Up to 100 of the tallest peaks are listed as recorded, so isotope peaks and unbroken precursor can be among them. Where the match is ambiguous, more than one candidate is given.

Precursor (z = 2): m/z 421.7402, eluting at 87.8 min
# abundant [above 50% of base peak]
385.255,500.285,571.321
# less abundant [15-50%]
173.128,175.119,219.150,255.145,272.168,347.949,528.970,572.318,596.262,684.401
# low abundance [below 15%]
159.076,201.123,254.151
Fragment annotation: y5 (571.321), y3 (385.255), y4 (500.285), y2-NH3 (255.145), y6 (684.401), y5+i (572.318), y1 (175.119), internal SL-CO (173.128), y2 (272.168), b3-H2O (254.151), internal SL (201.123), b2 (159.076)
Call: ASLADIPR
Conf.: 99%
Modifications: none; Theoretical neutral mass: 841.4658 Da; Cleavages seen: 6 of 7; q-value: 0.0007; Precursor neutral mass: 841.466 Da; Residues the ladder does not order: A1-S2

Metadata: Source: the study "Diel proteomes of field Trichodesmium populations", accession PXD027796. Sample conditions: organism: Trichodesmium; material: colonies of mixed morphology; setting: open ocean surface, subtropical Atlantic; extract: SDS protein extract, tryptic digest. Cleaved with trypsin. Spectrometer: Q Exactive HF.